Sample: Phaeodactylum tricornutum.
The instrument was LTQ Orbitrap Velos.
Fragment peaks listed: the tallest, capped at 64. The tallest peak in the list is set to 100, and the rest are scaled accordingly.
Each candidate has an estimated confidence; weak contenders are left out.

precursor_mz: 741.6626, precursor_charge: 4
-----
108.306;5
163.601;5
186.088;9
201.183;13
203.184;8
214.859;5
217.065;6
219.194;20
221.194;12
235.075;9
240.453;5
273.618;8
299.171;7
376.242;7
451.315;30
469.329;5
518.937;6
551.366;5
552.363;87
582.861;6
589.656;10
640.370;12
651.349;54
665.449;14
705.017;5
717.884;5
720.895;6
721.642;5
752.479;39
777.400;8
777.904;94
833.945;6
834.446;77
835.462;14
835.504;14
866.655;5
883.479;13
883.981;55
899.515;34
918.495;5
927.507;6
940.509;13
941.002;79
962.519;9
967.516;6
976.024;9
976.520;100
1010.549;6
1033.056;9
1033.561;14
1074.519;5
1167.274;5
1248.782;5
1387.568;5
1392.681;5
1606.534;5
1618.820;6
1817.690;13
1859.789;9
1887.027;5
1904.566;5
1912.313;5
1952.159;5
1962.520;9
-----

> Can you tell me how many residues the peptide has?
Residues: 18.

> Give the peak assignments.
451.315 = y1, 552.363 = y2, 665.449 = y3, 752.479 = y4, 899.515 = y5, 582.861 = b5 2+, 640.370 = b6 2+, 777.904 = b8 2+, 834.446 = b9 2+, 883.981 = b10 2+, 941.002 = b11 2+, 976.520 = b12 2+, 1033.056 = b13 2+, 833.945 = y12-H2O 2+, 967.516 = b12-H2O 2+, 186.088 = internal NA, 217.065 = internal M[Oxidation]S-H2O, 235.075 = internal M[Oxidation]S, 299.171 = internal NAI, 1033.561 = b13 2+ M+1

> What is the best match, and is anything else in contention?
[iTRAQ8plex]-ALK[iTRAQ8plex]ENDC[Carbamidomethyl]DLVNAIM[Oxidation]SLTK[iTRAQ8plex]
Estimated confidence: 99%

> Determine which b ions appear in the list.
b5, b6, b8, b9, b10, b11, b12 and b13.

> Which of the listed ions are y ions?
y1, y2, y3, y4 and y5.

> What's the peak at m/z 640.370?
m/z 640.370 is labelled b6 2+, which refers to the first 6 residues (ALKEND), charge 2+.